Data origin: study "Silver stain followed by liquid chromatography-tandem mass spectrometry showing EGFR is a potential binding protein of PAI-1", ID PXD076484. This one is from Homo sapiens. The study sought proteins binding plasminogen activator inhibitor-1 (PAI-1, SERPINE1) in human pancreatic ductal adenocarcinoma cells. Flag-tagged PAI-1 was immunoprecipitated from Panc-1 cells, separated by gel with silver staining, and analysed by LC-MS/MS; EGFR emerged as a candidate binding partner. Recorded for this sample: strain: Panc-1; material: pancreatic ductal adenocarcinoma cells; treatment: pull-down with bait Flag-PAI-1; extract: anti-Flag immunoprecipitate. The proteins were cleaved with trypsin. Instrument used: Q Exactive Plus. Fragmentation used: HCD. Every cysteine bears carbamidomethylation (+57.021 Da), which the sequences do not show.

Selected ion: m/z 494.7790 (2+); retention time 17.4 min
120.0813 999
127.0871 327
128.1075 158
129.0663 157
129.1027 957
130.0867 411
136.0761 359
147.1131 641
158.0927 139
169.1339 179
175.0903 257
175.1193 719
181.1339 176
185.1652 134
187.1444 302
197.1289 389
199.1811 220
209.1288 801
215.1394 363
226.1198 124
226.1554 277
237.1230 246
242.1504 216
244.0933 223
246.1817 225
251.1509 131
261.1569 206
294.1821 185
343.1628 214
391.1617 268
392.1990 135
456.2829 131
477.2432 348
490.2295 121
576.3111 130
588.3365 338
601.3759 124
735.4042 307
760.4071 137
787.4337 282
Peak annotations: y1-H2O = 129.1027; y1-NH3 = 130.0867; y1 = 147.1131; a2 = 215.1394; y2 = 261.1569; y3 = 392.1990
Likeliest peptide: EILQIMNK (0.60) / something else (0.40)
Neutral mass: 987.543 Da